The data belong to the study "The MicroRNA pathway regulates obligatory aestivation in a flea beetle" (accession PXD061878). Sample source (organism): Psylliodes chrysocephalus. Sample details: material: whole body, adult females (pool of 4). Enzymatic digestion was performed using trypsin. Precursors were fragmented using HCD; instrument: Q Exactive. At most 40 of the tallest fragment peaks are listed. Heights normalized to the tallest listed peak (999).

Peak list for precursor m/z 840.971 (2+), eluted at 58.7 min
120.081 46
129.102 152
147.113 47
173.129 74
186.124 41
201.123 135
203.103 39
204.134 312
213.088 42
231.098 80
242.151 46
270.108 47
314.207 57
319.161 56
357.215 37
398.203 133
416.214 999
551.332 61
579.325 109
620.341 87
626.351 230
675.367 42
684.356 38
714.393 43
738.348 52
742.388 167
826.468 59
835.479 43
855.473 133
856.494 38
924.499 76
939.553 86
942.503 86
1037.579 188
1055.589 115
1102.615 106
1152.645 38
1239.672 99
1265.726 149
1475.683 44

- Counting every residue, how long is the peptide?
  Its length is 15 residues.

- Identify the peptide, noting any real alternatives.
  SLIQHYLSLPIPDGK
Match probability: 99%

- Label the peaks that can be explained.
  416.214 y4
204.134 y2
626.351 y6
1037.579 b9-H2O
742.388 b6
129.102 y1-H2O
1265.726 b11
201.123 b2
855.473 b7
398.203 y4-H2O
1055.589 b9
579.325 b5
1102.615 y10
1239.672 y11
620.341 y11^2+
939.553 y9
942.503 b8
924.499 b8-H2O
173.129 a2
551.332 a5
826.468 y8
314.207 b3
319.161 y3
270.108 int. PDG
147.113 y1
242.151 int. IQ
714.393 a6
213.088 int. PD
675.367 y12-H2O^2+
186.124 y2-H2O
1152.645 b10

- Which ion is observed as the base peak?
  The ion at m/z 416.214 is y4, corresponding to the last 4 residues (PDGK), charge 1+.

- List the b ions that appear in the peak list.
  b2, b3, b5, b6, b7, b8, b9, b10 and b11.